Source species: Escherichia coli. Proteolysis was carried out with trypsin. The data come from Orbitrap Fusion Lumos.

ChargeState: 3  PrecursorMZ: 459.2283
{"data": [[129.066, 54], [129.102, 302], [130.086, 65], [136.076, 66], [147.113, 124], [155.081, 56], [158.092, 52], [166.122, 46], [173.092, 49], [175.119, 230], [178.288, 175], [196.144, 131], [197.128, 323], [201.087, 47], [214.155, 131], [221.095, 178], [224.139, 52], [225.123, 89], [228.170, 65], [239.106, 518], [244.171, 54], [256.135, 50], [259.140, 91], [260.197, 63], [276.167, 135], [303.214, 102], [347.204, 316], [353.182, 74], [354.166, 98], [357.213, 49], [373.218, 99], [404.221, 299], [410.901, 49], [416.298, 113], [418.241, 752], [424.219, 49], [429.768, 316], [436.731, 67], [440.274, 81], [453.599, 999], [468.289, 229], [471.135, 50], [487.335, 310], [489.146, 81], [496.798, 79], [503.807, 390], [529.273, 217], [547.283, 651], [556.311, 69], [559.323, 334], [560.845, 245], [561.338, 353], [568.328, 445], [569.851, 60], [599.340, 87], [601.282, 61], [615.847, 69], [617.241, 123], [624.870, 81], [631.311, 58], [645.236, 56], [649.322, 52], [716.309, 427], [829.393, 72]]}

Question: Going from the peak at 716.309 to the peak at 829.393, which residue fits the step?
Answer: For a gap of 113.084, the match is leucine or isoleucine (L/I), with residue mass 113.084.

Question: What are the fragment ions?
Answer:
m/z 175.119: y1 +R
m/z 276.167: y2 +T
m/z 347.204: y3 +A
m/z 418.241: y4 +A
m/z 547.283: y5 +E
m/z 228.170: b2 +VK
m/z 357.213: b3 +E
m/z 601.282: b5 +ED
m/z 716.309: b6 +D
m/z 829.393: b7 +I
m/z 158.092: y1-NH3
m/z 259.140: y2-NH3
m/z 529.273: y5-H2O
m/z 489.146: internal EEDD

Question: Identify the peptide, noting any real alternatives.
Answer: VKEEDDIEAATR - 0.99